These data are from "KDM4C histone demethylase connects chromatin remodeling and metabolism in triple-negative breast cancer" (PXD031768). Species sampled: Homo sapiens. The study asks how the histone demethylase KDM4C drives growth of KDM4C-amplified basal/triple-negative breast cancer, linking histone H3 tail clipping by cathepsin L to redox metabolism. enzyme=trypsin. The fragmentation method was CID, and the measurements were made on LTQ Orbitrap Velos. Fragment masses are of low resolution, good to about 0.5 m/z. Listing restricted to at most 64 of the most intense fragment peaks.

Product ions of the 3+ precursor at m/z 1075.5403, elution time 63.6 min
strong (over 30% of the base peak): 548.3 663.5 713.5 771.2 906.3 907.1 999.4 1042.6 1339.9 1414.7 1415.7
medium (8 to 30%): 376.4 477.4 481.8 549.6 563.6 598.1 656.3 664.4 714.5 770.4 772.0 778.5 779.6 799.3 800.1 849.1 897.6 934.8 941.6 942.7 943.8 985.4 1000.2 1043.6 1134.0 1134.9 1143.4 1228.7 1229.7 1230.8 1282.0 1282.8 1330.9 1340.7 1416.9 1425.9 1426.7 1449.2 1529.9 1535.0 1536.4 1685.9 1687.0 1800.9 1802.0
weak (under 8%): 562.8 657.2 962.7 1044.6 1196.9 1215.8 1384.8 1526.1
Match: [+229.1629]-VFK[+229.1629]Q[+0.9840]YANDNGVDGEWTYDDATK[+229.1629], 0.40 / [+229.1629]-VFK[+229.1629]QYAN[+0.9840]DNGVDGEWTYDDATK[+229.1629], 0.35 / [+229.1629]-VFK[+229.1629]QYANDN[+0.9840]GVDGEWTYDDATK[+229.1629], 0.20
From protein: Immunoglobulin G-binding protein G (spg, P06654) | Residues: 255-276 | Neutral mass: 3223.599 Da
Peak identities (top candidate): {"y1+": 376.4, "y2+": 477.4, "y3+": 548.3, "y4+": 663.5, "y5+": 778.5, "y6+": 941.6, "y7+": 1042.6, "y8+": 1228.7, "y10+": 1414.7, "y11+": 1529.9, "y13+": 1685.9, "b4+": 962.7, "b4++": 481.8, "b5++": 563.6, "b7++": 656.3, "b8+": 1425.9, "b8++": 713.5, "b9++": 770.4, "b10++": 799.3, "b12++": 906.3, "b13++": 934.8, "b14++": 999.4, "b18++": 1282.0, "a7+": 1282.8, "y4+ isotope": 664.4, "y5+ isotope": 779.6, "y6+ isotope": 942.7, "y10+ isotope": 1415.7, "b8+ isotope": 1426.7, "y13+ isotope": 1687.0}